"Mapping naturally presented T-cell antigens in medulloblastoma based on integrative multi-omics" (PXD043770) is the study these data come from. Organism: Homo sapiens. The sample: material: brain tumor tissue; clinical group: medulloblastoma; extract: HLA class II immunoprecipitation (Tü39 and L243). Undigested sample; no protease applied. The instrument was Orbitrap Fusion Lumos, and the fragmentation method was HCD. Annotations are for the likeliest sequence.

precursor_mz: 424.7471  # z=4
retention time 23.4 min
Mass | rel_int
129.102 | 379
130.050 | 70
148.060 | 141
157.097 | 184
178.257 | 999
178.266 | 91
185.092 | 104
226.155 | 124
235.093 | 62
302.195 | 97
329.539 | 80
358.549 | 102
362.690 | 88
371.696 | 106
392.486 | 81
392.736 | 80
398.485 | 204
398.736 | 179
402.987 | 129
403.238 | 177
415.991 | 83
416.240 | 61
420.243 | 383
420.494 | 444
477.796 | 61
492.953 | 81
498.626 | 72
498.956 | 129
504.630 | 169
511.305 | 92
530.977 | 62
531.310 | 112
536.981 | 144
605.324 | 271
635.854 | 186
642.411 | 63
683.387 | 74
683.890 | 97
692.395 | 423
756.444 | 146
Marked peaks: 420.49 [precursor-NH3++++]; 692.40 [y11++]; 420.24 [precursor-H2O++++]; 605.32 [y5]; 635.85 [y10++]; 157.10 [b3++]; 403.24 [y13++++ iso1]; 504.63 [y12+++]; 756.44 [y12++]; 536.98 [y13+++]; 148.06 [y1]; 402.99 [y13++++]; 226.16 [internal-PK]; 371.70 [y6++]; 185.09 [b2]; 683.89 [y11-H2O++ iso1]; 362.69 [y6-H2O++]; 683.39 [y11-H2O++]; 130.05 [y1-H2O]; 642.41 [internal-PKIFR]; 235.09 [y2]; 477.80 [b8++]
Peptide matches:
1. SPKIFRPKHTRISE (firm)
Mods: none
Monoisotopic mass: 1694.9580 Da
Precursor error: +0.7 ppm
Explained intensity: 55%
Taxon: Homo sapiens
Residues whose order the peaks leave open: F5-K8, T10-I12